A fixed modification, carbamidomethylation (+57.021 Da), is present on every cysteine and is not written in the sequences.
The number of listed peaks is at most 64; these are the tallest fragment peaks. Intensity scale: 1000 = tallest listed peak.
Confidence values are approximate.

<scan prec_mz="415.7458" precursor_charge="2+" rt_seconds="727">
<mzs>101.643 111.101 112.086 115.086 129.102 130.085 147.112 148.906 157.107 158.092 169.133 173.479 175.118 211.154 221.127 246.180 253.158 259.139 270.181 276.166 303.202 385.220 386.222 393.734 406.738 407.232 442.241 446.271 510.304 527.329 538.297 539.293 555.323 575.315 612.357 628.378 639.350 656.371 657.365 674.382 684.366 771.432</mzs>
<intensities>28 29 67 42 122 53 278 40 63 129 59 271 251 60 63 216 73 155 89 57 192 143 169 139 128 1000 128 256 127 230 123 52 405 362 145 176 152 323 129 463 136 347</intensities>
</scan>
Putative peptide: RVEGITR, 99%
Elemental formula: C34H63N13O11
Monoisotopic mass: 829.4770 Da
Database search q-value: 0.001
Protein match: Nascent polypeptide-associated complex subunit alpha (egd2, B6JYI0)
Residues: 35-41
Species: Schizosaccharomyces japonicus
Measured neutral mass: 829.477 Da
Ion assignments: 112.086 -> immonium R-NH3, 157.107 -> y1-H2O, 158.092 -> y1-NH3, 175.118 -> y1, 259.139 -> y2-NH3, 276.166 -> y2, 385.220 -> b3, 406.738 -> prec-H2O(2+), 407.232 -> prec-NH3(2+), 442.241 -> b4, 446.271 -> y4, 527.329 -> a5, 538.297 -> b5-NH3, 555.323 -> b5, 575.315 -> y5, 628.378 -> a6, 639.350 -> b6-NH3, 656.371 -> b6, 674.382 -> y6

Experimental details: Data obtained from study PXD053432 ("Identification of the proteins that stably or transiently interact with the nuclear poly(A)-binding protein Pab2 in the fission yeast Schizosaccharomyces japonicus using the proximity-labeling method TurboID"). organism=Schizosaccharomyces japonicus. Recorded for this sample: material: vegetative cells; genotype: parental strain (untagged); treatment: no bait (parental control); extract: streptavidin enrichment of biotinylated proteins. The protease used was trypsin. Acquired on Orbitrap Fusion with HCD.